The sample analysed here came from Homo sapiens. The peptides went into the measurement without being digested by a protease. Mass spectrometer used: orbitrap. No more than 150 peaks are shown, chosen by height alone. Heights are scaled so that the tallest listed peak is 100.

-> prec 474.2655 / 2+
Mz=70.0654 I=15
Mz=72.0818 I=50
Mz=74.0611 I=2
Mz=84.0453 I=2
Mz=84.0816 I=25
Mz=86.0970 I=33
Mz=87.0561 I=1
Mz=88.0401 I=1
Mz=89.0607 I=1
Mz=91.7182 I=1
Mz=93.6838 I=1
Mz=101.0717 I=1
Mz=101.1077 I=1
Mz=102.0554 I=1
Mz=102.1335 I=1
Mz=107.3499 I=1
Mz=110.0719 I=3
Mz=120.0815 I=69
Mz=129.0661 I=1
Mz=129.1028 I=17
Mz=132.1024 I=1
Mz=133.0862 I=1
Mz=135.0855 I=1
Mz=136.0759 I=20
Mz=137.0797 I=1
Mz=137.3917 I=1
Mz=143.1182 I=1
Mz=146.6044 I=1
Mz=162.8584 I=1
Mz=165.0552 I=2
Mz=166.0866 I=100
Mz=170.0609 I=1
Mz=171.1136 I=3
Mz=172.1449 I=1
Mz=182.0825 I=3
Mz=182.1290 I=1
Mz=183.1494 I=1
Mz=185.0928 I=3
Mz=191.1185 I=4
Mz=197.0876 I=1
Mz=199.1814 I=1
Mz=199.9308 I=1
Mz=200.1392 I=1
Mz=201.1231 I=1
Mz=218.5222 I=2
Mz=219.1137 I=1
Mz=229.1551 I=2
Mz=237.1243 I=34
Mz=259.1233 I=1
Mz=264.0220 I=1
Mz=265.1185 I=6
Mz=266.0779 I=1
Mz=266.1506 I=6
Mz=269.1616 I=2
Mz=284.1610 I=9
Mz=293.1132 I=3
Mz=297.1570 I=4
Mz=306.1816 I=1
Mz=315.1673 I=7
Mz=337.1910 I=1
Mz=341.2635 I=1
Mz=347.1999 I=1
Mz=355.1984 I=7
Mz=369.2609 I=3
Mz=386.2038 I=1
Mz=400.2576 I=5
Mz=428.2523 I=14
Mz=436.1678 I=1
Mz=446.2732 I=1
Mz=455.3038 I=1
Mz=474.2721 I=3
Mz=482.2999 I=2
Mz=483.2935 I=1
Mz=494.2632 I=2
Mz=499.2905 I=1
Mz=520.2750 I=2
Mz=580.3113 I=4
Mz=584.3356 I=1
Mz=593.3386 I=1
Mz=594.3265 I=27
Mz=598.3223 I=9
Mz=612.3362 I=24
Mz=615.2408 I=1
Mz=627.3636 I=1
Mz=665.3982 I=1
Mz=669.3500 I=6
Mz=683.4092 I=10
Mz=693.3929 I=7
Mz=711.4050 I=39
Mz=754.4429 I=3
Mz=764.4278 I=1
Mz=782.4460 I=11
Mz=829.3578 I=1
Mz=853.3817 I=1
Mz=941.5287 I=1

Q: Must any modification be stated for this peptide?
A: No, none to report.

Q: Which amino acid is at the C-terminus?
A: Phenylalanine [F].

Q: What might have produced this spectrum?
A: KADIPSVAF
How sure: 0.99

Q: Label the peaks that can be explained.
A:
70.0654	imm P
72.0818	imm V
84.0816	imm K-NH3
86.0970	imm L/I
88.0401	imm D
101.1077	a1
120.0815	imm F
143.1182	internal VA-CO
166.0866	y1
171.1136	internal VA
172.1449	a2
182.1290	b2-H2O
185.0928	internal PS
200.1392	b2
219.1137	y2-H2O
237.1243	y2
266.1506	internal PSV-H2O
284.1610	internal PSV
297.1570	b3-H2O
315.1673	b3
347.1999	b7-H2O 2+
355.1984	internal PSVA
400.2576	a4
428.2523	b4
520.2750	y5
594.3265	b6-H2O
612.3362	b6
683.4092	a7
693.3929	b7-H2O
711.4050	b7
754.4429	a8
764.4278	b8-H2O
782.4460	b8

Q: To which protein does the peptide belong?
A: DDB1- and CUL4-associated factor 4 (DCAF4, Q8WV16), residues 460 to 468.